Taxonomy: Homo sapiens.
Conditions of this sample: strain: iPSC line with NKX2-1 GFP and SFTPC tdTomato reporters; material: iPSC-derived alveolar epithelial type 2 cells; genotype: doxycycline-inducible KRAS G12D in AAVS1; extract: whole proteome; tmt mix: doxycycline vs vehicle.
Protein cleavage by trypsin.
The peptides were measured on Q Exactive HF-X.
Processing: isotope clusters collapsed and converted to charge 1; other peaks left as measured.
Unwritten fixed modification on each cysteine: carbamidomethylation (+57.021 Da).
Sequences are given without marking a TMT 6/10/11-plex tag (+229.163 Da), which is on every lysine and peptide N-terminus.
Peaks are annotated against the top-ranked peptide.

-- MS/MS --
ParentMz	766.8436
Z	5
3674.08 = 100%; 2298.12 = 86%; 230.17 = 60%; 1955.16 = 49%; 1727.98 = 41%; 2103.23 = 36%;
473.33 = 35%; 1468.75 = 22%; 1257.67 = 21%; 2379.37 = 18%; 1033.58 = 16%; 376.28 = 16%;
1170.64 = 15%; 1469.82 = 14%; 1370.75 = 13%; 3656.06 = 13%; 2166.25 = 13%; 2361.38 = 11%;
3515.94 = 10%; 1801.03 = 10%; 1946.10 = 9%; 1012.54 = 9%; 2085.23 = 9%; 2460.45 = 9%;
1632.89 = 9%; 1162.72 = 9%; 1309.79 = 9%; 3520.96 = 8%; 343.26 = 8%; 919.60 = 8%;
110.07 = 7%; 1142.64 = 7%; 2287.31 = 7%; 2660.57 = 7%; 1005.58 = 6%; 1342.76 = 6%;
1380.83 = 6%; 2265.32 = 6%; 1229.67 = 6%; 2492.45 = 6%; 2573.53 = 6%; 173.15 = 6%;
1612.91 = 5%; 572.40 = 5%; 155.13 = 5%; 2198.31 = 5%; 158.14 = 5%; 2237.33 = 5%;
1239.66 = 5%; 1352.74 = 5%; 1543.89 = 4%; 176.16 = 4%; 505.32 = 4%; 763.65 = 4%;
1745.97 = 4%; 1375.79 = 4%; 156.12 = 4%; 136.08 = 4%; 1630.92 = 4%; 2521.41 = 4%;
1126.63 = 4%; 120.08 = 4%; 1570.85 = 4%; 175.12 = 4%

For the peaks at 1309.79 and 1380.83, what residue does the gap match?
The spacing comes out at 71.04. That corresponds to alanine (A), residue mass 71.04.

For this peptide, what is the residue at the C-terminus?
Lysine, K.

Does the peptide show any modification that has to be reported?
None.

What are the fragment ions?
110.07 is H immonium; 120.08 is F immonium; 136.08 is Y immonium; 230.17 is whole tag; 376.28 is y1; 505.32 is y2; 919.60 is y4; 1005.58 is a5; 1033.58 is b5; 1142.64 is a6; 1162.72 is y7; 1170.64 is b6; 1229.67 is a7; 1239.66 is b7-H2O; 1257.67 is b7; 1309.79 is y8; 1342.76 is a8; 1352.74 is b8-H2O; 1370.75 is b8; 1380.83 is y9; 1469.82 is b9; 1543.89 is y10; 1612.91 is y11-H2O; 1630.92 is y11; 1632.89 is b10; 1727.98 is y12; 1745.97 is b11; 2085.23 is y13; 2103.23 is b12; 2198.31 is y14; 2287.31 is b14; 2361.38 is y15; 2460.45 is y16; 2521.41 is b16; 2573.53 is y17; 2660.57 is y18

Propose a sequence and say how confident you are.
MEKGEHSIVYLKPSYAFGSVGKEK
Reliability: 0.99

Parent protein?
Peptidyl-prolyl cis-trans isomerase FKBP4 (FKBP4, Q02790), residues 211 to 234.

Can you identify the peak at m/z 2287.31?
m/z 2287.31 is assigned as b14, that is, the first 14 residues (MEKGEHSIVYLKPS), charge 1+.

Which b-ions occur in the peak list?
b5, b6, b7, b8, b9, b10, b11, b12, b14 and b16.

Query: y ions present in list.
y1, y2, y4, y7, y8, y9, y10, y11, y12, y13, y14, y15, y16, y17 and y18.